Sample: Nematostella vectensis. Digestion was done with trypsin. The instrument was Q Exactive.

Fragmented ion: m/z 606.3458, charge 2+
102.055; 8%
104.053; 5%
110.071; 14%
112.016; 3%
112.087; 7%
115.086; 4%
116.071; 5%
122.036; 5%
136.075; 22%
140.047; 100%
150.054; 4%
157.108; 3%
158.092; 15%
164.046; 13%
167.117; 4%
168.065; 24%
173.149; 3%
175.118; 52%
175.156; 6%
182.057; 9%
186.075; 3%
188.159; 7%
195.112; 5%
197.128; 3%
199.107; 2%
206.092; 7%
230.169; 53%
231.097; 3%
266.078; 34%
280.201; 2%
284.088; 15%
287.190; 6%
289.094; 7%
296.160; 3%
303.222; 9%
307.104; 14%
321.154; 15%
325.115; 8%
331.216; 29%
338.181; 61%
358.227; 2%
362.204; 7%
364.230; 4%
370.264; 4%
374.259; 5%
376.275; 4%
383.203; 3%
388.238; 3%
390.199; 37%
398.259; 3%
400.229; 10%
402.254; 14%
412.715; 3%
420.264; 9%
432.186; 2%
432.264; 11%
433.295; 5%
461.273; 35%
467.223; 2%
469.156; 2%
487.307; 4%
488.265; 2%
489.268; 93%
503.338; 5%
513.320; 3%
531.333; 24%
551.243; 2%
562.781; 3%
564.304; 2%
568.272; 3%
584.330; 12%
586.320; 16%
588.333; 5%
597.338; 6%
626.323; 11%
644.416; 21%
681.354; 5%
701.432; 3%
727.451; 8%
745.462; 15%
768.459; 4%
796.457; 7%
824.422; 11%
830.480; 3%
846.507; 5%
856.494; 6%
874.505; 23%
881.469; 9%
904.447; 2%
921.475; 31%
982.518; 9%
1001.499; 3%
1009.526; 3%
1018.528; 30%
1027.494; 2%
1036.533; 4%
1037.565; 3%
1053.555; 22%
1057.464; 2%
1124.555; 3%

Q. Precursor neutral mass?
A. (m/z − 1.00728) × 2 = 1210.677 Da.

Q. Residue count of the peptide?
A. Its length is 8 residues.

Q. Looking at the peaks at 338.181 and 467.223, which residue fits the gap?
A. Gap: 129.042 | Match: glutamate (E) | Residue mass: 129.043

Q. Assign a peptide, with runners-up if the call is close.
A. [TMT6plex]-TTVITEYR
Confidence: almost certain, 99%

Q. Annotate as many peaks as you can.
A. 102.055 -> immonium E | 112.087 -> immonium R-17 | 136.075 -> immonium Y | 157.108 -> y1-18 | 158.092 -> y1-17 | 175.118 -> y1 | 230.169 -> intact tag | 303.222 -> a1 | 321.154 -> y2-17 | 331.216 -> b1 | 338.181 -> y2 | 432.264 -> b2 | 467.223 -> y3 | 503.338 -> a3 | 513.320 -> b3-18 | 531.333 -> b3 | 551.243 -> y4-17 | 568.272 -> y4 | 597.338 -> precursor-18^2 | 644.416 -> b4 | 681.354 -> y5 | 727.451 -> b5-18 | 745.462 -> b5 | 846.507 -> a6 | 856.494 -> b6-18 | 874.505 -> b6 | 881.469 -> y7 | 1037.565 -> b7

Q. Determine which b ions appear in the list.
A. b1, b2, b3, b4, b5, b6 and b7.